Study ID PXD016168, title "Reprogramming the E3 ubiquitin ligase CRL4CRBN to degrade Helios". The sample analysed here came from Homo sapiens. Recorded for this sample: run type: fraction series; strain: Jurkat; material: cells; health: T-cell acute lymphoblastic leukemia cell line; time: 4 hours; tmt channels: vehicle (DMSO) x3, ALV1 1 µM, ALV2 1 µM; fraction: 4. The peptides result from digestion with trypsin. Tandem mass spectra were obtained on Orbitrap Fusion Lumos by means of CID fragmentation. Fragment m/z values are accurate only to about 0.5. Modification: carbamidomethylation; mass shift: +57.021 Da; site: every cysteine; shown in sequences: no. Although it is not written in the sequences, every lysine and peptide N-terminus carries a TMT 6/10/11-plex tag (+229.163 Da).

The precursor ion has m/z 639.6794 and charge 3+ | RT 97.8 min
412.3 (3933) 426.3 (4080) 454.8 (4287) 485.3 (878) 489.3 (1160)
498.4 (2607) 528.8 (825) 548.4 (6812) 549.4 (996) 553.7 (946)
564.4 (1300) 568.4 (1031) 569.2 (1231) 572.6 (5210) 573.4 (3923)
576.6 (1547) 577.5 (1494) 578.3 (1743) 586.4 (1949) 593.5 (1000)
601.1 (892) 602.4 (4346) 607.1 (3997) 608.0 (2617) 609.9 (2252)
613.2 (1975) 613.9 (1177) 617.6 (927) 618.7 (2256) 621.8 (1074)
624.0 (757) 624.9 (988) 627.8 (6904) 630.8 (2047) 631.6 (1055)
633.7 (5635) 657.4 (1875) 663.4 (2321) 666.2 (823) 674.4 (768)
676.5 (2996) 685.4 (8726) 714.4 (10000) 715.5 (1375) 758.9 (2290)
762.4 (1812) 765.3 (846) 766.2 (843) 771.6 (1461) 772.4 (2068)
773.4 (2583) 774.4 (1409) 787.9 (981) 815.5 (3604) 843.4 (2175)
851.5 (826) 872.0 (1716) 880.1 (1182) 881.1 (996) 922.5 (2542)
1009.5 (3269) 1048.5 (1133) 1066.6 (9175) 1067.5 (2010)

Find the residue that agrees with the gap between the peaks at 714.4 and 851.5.
The peaks are 137.1 apart, matching histidine (H) with residue mass 137.1.

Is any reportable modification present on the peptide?
No, none.

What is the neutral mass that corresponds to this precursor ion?
The calculation (m/z − 1.00728) × 3 returns 1916.016 Da.

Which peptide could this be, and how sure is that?
IAATAGHGSCVDFLIR, 0.99

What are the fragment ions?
{"426.3": "b(7)^2", "454.8": "b(8)^2", "485.3": "b(3)", "498.4": "b(9)^2", "548.4": "y(4)", "549.4": "y(4) iso1", "568.4": "b(4)-18", "578.3": "b(10)^2", "586.4": "b(4)", "602.4": "y(10)^2", "627.8": "b(11)^2", "630.8": "y(11)^2", "633.7": "p-18^3", "657.4": "b(5)", "663.4": "y(5)", "676.5": "b(12)-18^2", "685.4": "b(12)^2", "714.4": "b(6)", "715.5": "b(6) iso1", "758.9": "b(13)^2", "762.4": "y(6)", "787.9": "y(15)^2", "815.5": "b(14)^2", "851.5": "b(7)", "872.0": "b(15)^2", "922.5": "y(7)", "1009.5": "y(8)", "1066.6": "y(9)", "1067.5": "y(9) iso1"}

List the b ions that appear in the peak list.
b3, b4, b5, b6, b7, b8, b9, b10, b11, b12, b13, b14 and b15.

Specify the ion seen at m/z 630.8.
m/z 630.8 is due to y(11)^2, that is, the last 11 residues (GHGSCVDFLIR), charge 2+.

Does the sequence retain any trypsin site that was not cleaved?
No site was missed.